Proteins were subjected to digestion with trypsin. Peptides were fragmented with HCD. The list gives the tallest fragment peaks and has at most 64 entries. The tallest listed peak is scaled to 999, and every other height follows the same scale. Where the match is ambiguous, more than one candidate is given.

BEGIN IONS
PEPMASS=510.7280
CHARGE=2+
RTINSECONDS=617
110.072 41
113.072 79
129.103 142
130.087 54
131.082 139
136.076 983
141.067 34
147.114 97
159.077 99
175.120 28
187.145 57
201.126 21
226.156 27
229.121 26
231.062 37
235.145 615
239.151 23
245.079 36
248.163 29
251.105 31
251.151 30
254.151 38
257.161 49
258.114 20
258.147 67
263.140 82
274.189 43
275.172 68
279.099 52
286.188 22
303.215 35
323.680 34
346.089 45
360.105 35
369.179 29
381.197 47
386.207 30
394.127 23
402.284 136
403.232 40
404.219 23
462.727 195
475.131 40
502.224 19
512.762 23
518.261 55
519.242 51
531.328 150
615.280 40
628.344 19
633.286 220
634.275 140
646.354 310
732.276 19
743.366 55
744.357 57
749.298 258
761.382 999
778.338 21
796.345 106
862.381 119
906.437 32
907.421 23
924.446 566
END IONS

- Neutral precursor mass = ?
  The calculation (m/z − 1.00728) × 2 returns 1019.441 Da.

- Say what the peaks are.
  y1: 147.114
y2: 275.172
y3: 404.219
y4: 519.242
y5: 634.275
y6: 749.298
y7: 862.381
b2: 159.077
b5: 502.224
y1-H2O: 129.103
y1-NH3: 130.087
y2-H2O: 257.161
y2-NH3: 258.147
y3-H2O: 386.207
y6-NH3: 732.276
b2-H2O: 141.067
b3-H2O: 254.151
b4-H2O: 369.179
a2: 131.082

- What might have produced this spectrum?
  GTLDDDEQK
Confidence: confident